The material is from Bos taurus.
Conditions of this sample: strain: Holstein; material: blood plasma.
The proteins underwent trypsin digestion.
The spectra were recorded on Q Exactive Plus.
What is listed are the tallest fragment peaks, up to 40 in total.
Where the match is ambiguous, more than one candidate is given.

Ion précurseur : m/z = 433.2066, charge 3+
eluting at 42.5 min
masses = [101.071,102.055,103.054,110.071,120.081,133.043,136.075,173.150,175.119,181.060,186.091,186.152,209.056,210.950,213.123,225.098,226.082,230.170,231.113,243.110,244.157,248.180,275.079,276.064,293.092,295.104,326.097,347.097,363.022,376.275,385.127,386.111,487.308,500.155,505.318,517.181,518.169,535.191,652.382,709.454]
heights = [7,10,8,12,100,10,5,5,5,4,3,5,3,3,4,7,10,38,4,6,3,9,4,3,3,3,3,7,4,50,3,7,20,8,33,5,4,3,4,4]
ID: QNC(cam)DQFEK(tmt) (firm, 99%)
Chemical formula: C51[13C]4H85N14[15N]O19S
Theoretical neutral mass: 1296.5971 Da
Explained intensity: 76%
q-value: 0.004
Protein: Albumin (ALB, P02769)
Measured neutral mass: 1296.598 Da
Order not shown by the fragments: Q1-N2, C3-D4
Fragment annotation:
376.28 → y1
505.32 → y2
652.38 → y3
243.11 → b2
518.17 → b4
487.31 → y2-H2O
244.16 → y2-H2O²⁺
225.10 → b2-H2O
226.08 → b2-NH3
385.13 → b3-H2O
386.11 → b3-NH3
500.16 → b4-H2O
101.07 → a1
275.08 → int NC(cam)
276.06 → int C(cam)D
102.06 → Imm-E
120.08 → Imm-F
133.04 → Imm-C(cam)
230.17 → tag ion